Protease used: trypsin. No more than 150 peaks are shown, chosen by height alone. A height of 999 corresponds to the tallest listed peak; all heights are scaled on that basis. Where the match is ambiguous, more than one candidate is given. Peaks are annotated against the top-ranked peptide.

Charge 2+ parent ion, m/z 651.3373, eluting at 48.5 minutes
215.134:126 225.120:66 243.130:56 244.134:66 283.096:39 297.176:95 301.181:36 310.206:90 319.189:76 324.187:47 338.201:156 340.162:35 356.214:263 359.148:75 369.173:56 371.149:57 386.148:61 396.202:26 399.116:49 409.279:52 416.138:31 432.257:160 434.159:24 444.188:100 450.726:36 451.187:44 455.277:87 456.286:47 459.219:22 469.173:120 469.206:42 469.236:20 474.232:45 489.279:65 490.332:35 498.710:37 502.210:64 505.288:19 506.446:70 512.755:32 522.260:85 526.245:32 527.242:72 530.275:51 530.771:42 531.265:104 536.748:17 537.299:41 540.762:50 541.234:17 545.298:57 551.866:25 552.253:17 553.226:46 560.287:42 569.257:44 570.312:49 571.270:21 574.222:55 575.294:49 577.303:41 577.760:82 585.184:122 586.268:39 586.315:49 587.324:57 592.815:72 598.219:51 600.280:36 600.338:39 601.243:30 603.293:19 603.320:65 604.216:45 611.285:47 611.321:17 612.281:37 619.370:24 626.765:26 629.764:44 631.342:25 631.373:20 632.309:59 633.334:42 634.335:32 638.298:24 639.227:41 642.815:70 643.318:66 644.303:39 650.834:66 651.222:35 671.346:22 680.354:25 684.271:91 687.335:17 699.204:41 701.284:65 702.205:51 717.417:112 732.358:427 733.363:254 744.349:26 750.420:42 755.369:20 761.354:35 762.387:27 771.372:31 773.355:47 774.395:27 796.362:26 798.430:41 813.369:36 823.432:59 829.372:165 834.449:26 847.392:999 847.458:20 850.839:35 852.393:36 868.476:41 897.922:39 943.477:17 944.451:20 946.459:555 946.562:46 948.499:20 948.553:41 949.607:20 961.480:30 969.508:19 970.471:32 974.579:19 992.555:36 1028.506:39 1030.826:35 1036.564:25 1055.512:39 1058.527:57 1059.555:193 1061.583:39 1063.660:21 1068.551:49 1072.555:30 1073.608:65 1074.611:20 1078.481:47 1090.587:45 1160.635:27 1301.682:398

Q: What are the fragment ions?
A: 215.134 a2+, 225.120 b2-H2O+, 243.130 b2+, 338.201 b3-H2O+, 356.214 b3+, 416.138 DENG internal, 432.257 y3+, 455.277 b4+, 489.279 y4+, 530.275 y9++, 530.771 y9++ isotope, 570.312 b5+, 603.320 y5+, 642.815 precursor-NH3++, 643.318 precursor-NH3++ isotope, 732.358 y6+, 733.363 y6+ isotope, 796.362 b7-NH3+, 829.372 y7-H2O+, 847.392 y7+, 852.393 b8-H2O+, 946.459 y8+, 1059.555 y9+

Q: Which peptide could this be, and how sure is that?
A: EILVDENGWVK (prob. 99%)

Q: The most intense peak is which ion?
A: Ion y7+ is the peak at m/z 847.392: the last 7 residues (DENGWVK), charge 1+.

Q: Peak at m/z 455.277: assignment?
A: The m/z 455.277 peak is b4+, meaning the first 4 residues (EILV), charge 1+.